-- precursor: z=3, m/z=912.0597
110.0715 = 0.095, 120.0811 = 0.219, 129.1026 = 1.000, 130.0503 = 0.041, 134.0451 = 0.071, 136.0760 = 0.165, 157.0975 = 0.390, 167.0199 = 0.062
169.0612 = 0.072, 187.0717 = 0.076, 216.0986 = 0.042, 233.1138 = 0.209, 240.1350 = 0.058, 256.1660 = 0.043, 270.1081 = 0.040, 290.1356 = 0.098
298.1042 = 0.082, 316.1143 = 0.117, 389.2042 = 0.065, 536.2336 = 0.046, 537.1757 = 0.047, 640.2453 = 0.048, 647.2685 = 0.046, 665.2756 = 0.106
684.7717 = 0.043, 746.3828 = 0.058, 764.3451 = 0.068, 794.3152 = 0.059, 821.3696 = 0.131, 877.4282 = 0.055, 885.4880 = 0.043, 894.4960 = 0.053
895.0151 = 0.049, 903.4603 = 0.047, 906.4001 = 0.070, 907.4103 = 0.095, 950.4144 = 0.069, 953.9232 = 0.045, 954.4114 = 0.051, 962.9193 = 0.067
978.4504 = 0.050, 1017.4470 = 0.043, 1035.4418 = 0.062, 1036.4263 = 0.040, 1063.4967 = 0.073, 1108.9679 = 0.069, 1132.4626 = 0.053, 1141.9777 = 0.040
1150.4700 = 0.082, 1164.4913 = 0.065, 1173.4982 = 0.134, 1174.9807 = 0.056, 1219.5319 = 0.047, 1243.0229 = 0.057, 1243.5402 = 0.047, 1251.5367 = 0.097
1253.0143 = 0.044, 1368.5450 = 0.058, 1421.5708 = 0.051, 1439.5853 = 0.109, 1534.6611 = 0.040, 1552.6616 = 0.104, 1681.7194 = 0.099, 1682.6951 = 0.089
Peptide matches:
1) EGEFSEAREDM(ox)AALEKDYEEVGVD	99%
PTMs: oxidation on M11 | Elemental formula: C114H172N28O48S | Precursor mass error: -1.0 ppm | Bond coverage: 15 of 23 | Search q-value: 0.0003 | Measured neutral mass: 2733.157 Da
Peak labels: y1 +D at 134.05, y2 +V at 233.11, y3 +G at 290.14, y4 +V at 389.20, b2 +EG at 187.07, b3 +E at 316.11, b8 at 906.40, b9 +E at 1035.44, b10 +D at 1150.47, b12 +M(ox)A at 1368.55, b12++ at 684.77, b13 +A at 1439.59, b14 +L at 1552.66, b15 +E at 1681.72, b17++ +KD at 962.92, b19++ +YE at 1108.97, b20++ +E at 1173.50, b22++ +VG at 1251.54, b2-H2O at 169.06, b3-H2O at 298.10, b10-H2O at 1132.46, b11-H2O++ at 640.25, b13-H2O at 1421.57, b14-H2O at 1534.66, b17-NH3++ at 954.41, b22-NH3++ at 1243.02, int VG-CO at 129.10, int VG at 157.10, int AAL at 256.17, int EKDY at 536.23, F immonium at 120.08, Y immonium at 136.08

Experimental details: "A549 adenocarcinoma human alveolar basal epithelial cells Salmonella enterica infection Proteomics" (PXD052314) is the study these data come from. Species listed for the study: Escherichia coli and Homo sapiens. Conditions of this sample: strain: A549; material: cells. No protease was added before measurement. The peptide ions were fragmented by HCD; the mass spectrometer was Orbitrap Exploris 480.